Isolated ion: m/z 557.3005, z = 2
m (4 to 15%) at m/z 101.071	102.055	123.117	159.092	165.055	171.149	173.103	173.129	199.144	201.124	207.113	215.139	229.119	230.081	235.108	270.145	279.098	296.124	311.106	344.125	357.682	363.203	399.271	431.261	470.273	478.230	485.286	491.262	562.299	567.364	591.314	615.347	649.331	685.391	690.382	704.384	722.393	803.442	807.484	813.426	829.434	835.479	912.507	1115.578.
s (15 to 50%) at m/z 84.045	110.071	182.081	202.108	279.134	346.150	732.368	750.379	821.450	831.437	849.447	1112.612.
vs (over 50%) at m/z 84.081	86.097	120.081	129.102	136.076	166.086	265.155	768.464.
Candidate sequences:
1) FSKQASTVVF - 99%
PTMs: none
Formula: C52H80N12O15
Precursor error: -0.1 ppm
Explained intensity: 37%
Bond coverage: 8 of 9
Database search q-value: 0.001
Order taken from the database: F1-S2
What each peak is: Q-NH3 immonium (84.05), K-NH3 immonium (84.08), Q immonium (101.07), F immonium (120.08), y_1 (166.09), a_2 (207.11), b_2 (235.11), y_2 (265.16), b_3 (363.20), b_4 (491.26), b_5 (562.30), b_6 (649.33), b_7-H2O (732.37), b_7 (750.38), a_8 (821.45), b_8-H2O (831.44), b_8 (849.45)

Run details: Organisms in this study: Homo sapiens and Human immunodeficiency virus 1. The sample: strain: CD4.221-C*12:02; material: B lymphoblastoid cells; treatment: HIV-1 NL4-3 PolV472A infection; genotype: virus Pol V472A mutant; time: 3 days post infection; extract: HLA class I peptides (W6/32 immunoprecipitation); fraction: even fraction pool. These peptides were analyzed without prior protease digestion. These spectra were measured on Q Exactive HF.